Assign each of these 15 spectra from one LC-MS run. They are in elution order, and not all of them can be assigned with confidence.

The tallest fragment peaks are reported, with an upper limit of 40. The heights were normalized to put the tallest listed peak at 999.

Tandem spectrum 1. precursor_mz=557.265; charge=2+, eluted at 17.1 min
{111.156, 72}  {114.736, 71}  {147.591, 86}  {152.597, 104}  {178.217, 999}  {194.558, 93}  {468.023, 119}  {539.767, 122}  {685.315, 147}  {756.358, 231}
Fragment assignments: 685.315: y5; 756.358: y6 +A
Top hit: DK(+114.04)ANMQHR
Match confidence: 90%
Formula: C43H72N18O15S; Calculated monoisotopic mass: 1112.5145 Da; Precursor neutral mass: 1112.515 Da

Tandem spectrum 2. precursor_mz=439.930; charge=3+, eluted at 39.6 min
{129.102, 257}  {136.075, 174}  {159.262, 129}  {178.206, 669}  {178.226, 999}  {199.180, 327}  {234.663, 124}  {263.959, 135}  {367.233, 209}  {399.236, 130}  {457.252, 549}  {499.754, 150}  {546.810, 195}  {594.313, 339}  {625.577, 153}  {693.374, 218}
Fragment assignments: 457.252: y4; 594.313: y5 +H; 693.374: y6 +V; 199.180: a2; 399.236: int(GVK(+114.04))
Top hit: IIGVK(+114.04)VHPGQR
Match confidence: 90%
Formula: C58H100N20O15; Calculated monoisotopic mass: 1316.7677 Da; Source protein: Extended synaptotagmin-1 (ESYT1, Q9BSJ8); Protein positions: 193-203; Precursor neutral mass: 1316.768 Da

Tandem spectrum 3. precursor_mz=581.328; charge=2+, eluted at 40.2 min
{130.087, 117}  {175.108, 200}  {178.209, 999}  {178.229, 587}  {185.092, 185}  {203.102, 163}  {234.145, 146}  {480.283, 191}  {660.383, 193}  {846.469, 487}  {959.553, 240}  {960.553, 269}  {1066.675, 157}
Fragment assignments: 234.145: y2 +SK; 846.469: y7; 959.553: y8 +L; 480.283: y8 2+; 203.102: b2 +TT; 130.087: y1-NH3; 185.092: b2-H2O; 175.108: a2; 960.553: y8 iso1
Top hit: TTLGK(+114.04)ELASK
Match confidence: 90%
Formula: C49H88N14O18; Calculated monoisotopic mass: 1160.6401 Da; Source protein: Adenylate kinase isoenzyme 6 (AK6, Q9Y3D8); Protein positions: 17-26; Precursor neutral mass: 1160.641 Da

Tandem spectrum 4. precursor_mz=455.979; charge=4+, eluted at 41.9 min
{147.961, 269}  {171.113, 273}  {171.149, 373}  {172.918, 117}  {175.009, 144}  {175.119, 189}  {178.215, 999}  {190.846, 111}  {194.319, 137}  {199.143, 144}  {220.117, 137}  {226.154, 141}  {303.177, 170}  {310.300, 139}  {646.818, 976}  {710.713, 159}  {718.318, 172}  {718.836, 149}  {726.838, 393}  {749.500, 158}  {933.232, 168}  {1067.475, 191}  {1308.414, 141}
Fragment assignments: 175.119: y1 +R; 303.177: y2 +Q; 1067.475: y7; 646.818: y9 2+ +PK; 726.838: y10 2+ +C(+57.02); 171.113: b2 +AV; 718.318: y10-NH3 2+; 171.149: int(VV-CO); 199.143: int(VV); 226.154: int(PK)
Top hit: AVVVC(+57.02)PKDEDYK(+114.04)QR
Match confidence: 80%
Not ruled out: AVVVC(+57.02)PK(+114.04)DEDYKQR (10%)
The doubt is over which residue is modified.
Source protein: Heterogeneous nuclear ribonucleoprotein U (HNRNPU, Q00839); Protein positions: 603-616; Precursor neutral mass: 1819.887 Da

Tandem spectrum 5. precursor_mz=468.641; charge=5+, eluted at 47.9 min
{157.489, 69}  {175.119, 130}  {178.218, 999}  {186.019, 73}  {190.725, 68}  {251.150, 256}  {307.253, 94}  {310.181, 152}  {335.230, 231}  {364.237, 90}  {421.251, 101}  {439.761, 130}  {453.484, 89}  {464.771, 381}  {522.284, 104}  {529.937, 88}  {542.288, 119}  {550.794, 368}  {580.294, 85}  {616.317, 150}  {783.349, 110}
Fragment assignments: 175.119: y1 +R; 335.230: y5 2+; 421.251: y7 2+ +GD; 464.771: y8 2+ +S; 310.181: y8 3+; 522.284: y9 2+ +D; 550.794: y10 2+ +G; 616.317: y11 2+ +M; 251.150: b2 +LH; 364.237: b3 +L
Top hit: LHLAK(+114.04)VGDC(+57.02)MGDSGDKPLRR
Match confidence: 90%
Formula: C96H163N33O31S2; Calculated monoisotopic mass: 2338.1634 Da; Source protein: Sodium-dependent phosphate transporter 1 (SLC20A1, Q8WUM9); Protein positions: 395-414; Precursor neutral mass: 2338.169 Da

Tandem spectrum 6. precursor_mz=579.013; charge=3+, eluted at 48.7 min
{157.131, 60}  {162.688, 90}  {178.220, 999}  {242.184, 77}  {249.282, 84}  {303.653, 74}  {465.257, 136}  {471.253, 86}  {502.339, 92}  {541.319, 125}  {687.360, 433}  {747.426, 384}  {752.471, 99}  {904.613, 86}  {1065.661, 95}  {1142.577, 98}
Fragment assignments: 502.339: y3 +IK(+114.04)K; 752.471: y5 +HI; 1065.661: y8 +EAI; 747.426: y13 2+; 541.319: y14 3+ +K; 242.184: b2 +LK
Top hit: LKGSGNLEAIHIIK(+114.04)K
Match confidence: 85%
Formula: C77H135N23O22; Calculated monoisotopic mass: 1734.0152 Da; Source protein: T-complex protein 1 subunit beta (CCT2, P78371); Protein positions: 190-204; Precursor neutral mass: 1734.017 Da

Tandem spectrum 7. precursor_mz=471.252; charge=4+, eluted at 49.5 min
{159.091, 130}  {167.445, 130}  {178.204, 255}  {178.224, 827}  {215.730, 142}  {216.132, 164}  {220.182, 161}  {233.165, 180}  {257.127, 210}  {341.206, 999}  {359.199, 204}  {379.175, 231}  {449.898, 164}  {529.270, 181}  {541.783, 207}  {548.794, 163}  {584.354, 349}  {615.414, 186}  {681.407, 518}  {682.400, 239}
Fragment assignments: 359.199: y3 +PSR; 584.354: y5 +PK; 681.407: y6 +P; 341.206: y6 2+; 529.270: b5
Top hit: LGETQK(+114.04)AMLDPPKPSR
Match confidence: 90%
Formula: C80H136N24O26S; Calculated monoisotopic mass: 1880.9778 Da; Source protein: E3 ubiquitin-protein ligase RNF25 (RNF25, Q96BH1); Protein positions: 329-344; Precursor neutral mass: 1880.979 Da

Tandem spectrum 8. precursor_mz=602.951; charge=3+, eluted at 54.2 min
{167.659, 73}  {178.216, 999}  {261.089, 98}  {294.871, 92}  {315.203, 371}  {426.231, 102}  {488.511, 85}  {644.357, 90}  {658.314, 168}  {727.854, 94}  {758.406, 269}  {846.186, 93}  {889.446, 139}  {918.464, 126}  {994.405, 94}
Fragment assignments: 315.203: y3 +PAK; 644.357: y6 +SIE; 758.406: y7 +N; 889.446: y8 +M; 658.314: b6; 426.231: y4-H2O
Top hit: SGK(+114.04)DGVMEMNSIEPAK
Match confidence: 90%
Formula: C73H123N21O28S2; Calculated monoisotopic mass: 1805.8288 Da; Source protein: Solute carrier family 2, facilitated glucose transporter member 3 (SLC2A3, P11169); Protein positions: 475-490; Precursor neutral mass: 1805.831 Da

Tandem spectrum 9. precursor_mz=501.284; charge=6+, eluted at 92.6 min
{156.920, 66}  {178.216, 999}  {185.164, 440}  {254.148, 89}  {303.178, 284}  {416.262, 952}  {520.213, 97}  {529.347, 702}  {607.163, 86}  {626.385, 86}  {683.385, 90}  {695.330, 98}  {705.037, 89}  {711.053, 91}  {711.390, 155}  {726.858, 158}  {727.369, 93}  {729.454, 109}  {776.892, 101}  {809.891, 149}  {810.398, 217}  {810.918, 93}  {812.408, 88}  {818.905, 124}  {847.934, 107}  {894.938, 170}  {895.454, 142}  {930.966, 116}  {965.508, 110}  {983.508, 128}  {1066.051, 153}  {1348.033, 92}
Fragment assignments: 303.178: y2 +QR; 416.262: y3 +L; 529.347: y4 +L; 729.454: y6 +SI; 711.053: y19 3+; 626.385: b7; 185.164: a2; 711.390: y19 3+ iso1
Top hit: VLGTLAAVFVSHLHADHHTGLPSILLQR
Match confidence: 60%
Precursor neutral mass: 3001.660 Da

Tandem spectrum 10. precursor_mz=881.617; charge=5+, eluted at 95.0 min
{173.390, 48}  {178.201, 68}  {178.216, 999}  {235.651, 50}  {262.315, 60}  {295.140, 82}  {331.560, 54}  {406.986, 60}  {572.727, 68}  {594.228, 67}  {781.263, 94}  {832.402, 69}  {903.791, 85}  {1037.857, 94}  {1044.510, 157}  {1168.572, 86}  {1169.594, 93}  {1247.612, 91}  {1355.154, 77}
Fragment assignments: 1044.510: y9; 1168.572: y20 2+; 1247.612: y22 2+ +SA; 1037.857: y28 3+; 781.263: b6
Top hit: C(+57.02)NPYMDSPQSIGFQATISAPHM(+15.99)HAYALELLFDQLHEGAK
Match confidence: 60%
Precursor neutral mass: 4403.049 Da

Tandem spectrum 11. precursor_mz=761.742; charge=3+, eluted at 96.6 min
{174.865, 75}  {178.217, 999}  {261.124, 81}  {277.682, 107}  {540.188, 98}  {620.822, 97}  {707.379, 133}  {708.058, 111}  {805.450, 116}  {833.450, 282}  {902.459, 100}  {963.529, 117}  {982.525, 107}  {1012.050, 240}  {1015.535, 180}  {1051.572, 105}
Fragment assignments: 902.459: y8; 1015.535: y9 +L; 833.450: y15 2+; 963.529: y17 2+ +FL; 1012.050: y18 2+ +P; 261.124: b2 +YP; 1051.572: y19-H2O 2+
Top hit: YPPFLPVAFHVLFASSHTPR
Match confidence: 90%
Formula: C112H159N27O25; Calculated monoisotopic mass: 2282.2000 Da; Source protein: Chromosome transmission fidelity protein 18 homolog (CHTF18, Q8WVB6); Protein positions: 697-716; Precursor neutral mass: 2282.204 Da

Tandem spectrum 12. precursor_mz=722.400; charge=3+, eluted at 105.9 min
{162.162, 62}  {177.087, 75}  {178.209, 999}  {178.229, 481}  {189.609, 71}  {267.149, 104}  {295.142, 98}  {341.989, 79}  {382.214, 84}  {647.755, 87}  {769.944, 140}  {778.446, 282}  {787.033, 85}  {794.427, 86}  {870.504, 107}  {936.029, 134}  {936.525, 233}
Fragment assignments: 778.446: y12 2+; 870.504: y14 2+ +AI; 936.029: y15 2+ +M; 295.142: b2 +FF; 769.944: y12-NH3 2+; 794.427: b13-NH3 2+; 267.149: a2; 936.525: y15 2+ iso1
Top hit: FFMAIPFIRPLRDWLSR
Match confidence: 60%
Precursor neutral mass: 2164.178 Da

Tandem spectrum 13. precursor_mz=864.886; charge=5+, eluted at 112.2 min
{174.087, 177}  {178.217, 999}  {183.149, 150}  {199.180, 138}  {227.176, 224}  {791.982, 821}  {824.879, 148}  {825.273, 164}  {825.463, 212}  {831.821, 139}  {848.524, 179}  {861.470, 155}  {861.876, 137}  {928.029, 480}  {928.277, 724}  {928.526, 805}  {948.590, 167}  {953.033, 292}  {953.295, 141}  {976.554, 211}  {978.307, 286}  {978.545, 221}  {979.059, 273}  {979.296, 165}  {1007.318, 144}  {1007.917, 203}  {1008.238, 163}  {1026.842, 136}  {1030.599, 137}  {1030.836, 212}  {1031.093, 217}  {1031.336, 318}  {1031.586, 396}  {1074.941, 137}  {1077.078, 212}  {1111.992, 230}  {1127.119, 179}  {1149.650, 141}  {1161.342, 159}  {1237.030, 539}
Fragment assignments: 791.982: y14 2+; 848.524: y15 2+ +L; 948.590: y17 2+ +SL; 831.821: y22 3+; 1237.030: y32 3+; 174.087: a2
Top hit: NSPLTVPMFLSLFSRHPVLC(+57.02)QSLLPILVQHITGPVRPR
Match confidence: 60%
Precursor neutral mass: 4319.394 Da

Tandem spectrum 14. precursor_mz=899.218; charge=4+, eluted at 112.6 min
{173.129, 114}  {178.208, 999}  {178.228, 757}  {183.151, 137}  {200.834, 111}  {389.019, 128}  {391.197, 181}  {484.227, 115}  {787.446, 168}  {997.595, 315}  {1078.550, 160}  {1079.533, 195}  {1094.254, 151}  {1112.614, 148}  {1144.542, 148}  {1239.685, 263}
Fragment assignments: 787.446: y7; 997.595: y9 +PL; 1239.685: y12 +GAN; 391.197: b3 +NYI; 1079.533: b9
Top hit: NYIQSLTQMPK(+114.04)MNFANVFIGANPLAVDLLEK
Match confidence: 60%
Precursor neutral mass: 3592.843 Da

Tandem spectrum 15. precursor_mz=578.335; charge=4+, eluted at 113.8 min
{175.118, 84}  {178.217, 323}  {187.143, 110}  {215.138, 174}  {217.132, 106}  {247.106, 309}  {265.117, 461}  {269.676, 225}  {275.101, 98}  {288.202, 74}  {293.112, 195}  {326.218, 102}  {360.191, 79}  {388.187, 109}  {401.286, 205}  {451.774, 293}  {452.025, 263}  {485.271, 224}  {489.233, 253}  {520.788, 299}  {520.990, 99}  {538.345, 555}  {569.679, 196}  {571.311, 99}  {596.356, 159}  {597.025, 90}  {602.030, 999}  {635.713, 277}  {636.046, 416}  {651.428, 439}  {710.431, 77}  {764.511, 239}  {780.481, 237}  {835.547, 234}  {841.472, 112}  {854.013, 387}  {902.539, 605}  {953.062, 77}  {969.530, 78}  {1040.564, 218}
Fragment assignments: 175.118: y1 +R; 288.202: y2 +I; 401.286: y3 +I; 538.345: y4 +H; 269.676: y4 2+; 651.428: y5 +L; 326.218: y5 2+; 764.511: y6 +L; 835.547: y7 +A; 780.481: y13 2+; 854.013: y14 2+ +F; 569.679: y14 3+; 902.539: y15 2+ +P; 602.030: y15 3+; 953.062: y16 2+ +T; 635.713: y16 3+; 293.112: b2 +EY; 275.101: b2-H2O; 388.187: b3-H2O; 489.233: b4-H2O; 265.117: a2; 187.143: int(IT-CO); 215.138: int(IT); 710.431: int(PFIRPV); 636.046: y16 3+ iso1
Top hit: EYITPFIRPVMQALLHIIR
Match confidence: 99%
Formula: C109H176N28O25S; Calculated monoisotopic mass: 2309.3082 Da; Source protein: Importin-7 (IPO7, O95373); Protein positions: 533-551; Precursor neutral mass: 2309.311 Da

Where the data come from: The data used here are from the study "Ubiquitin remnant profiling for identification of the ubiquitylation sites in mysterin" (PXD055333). organism=Homo sapiens. Experimental condition: strain: HEK293T; material: cells; genotype: mysterin RING finger and RZ finger mutant (H4014N/H4509A) overexpression; extract: K-ε-GG ubiquitin remnant peptide enrichment. Enzymatic digestion was performed using trypsin. MS/MS on Orbitrap Fusion Lumos, fragmentation by HCD.